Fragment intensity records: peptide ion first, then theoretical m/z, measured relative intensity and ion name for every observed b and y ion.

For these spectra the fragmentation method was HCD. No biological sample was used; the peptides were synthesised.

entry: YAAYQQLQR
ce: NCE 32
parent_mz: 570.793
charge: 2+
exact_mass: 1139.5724
ProductMz  Abundance  Ion
175.119    13         y1
235.108    89         b2
303.178    14         y2
306.145    36         b3
336.693    3          y5^2
416.262    15         y3
418.225    6          y6^2
453.743    2          y7^2
469.208    2          b4
489.262    2          y8^2
544.320    34         y4
597.267    1          b5
672.379    60         y5
725.325    1          b6
835.442    61         y6
838.409    1          b7
906.479    100        y7
977.516    30         y8
END

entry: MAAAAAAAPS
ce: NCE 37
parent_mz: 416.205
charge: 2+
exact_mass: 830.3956
ProductMz  Abundance  Ion
106.050    7          y1
203.085    13         b2
203.103    100        y2
274.122    24         b3
345.159    13         b4
416.196    11         b5
487.233    11         b6
558.270    1          b7
END

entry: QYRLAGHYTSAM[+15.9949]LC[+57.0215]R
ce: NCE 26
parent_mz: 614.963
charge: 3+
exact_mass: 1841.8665
ProductMz  Abundance  Ion
175.119    12         y1
335.150    6          y2
413.720    100        b7^2
448.230    12         b3
448.234    12         y3
495.251    68         b8^2
509.228    8          y8^2
545.775    58         b9^2
577.758    16         y9^2
589.291    12         b10^2
595.269    14         y4
632.352    6          b5
666.306    24         y5
689.373    16         b6
698.327    10         b12^2
698.329    10         y12^2
753.338    50         y6
754.869    9          b13^2
826.432    41         b7
854.386    90         y7
1017.449   39         y8
END

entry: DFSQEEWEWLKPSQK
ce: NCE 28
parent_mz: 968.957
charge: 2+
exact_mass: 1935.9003
ProductMz  Abundance  Ion
147.113    4          y1
263.103    13         b2
275.171    4          y2
350.135    4          b3
362.203    6          y3
459.256    100        y4
478.193    4          b4
587.351    36         y5
601.322    1          y9^2
607.236    13         b5
665.843    2          y10^2
700.435    14         y6
730.364    3          y11^2
736.278    10         b6
794.394    6          y12^2
837.910    25         y13^2
886.515    23         y7
895.905    1          b14^2
911.444    12         y14^2
922.358    8          b7
1015.557   16         y8
1051.400   12         b8
1201.636   13         y9
1237.480   7          b9
1330.679   6          y10
1350.564   5          b10
1459.722   2          y11
END

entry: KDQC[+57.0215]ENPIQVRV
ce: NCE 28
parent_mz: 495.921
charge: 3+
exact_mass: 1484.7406
ProductMz  Abundance  Ion
118.086    14         y1
244.129    2          b2
251.161    1          y4^2
274.187    3          y2
331.134    2          b5^2
356.229    31         y6^2
372.188    3          b3
373.256    11         y3
388.156    16         b6^2
436.682    8          b7^2
493.224    1          b8^2
501.314    100        y4
532.218    6          b4
614.398    12         y5
684.838    10         b11^2
711.451    20         y6
775.304    49         b6
825.494    1          y7
985.441    2          b8
END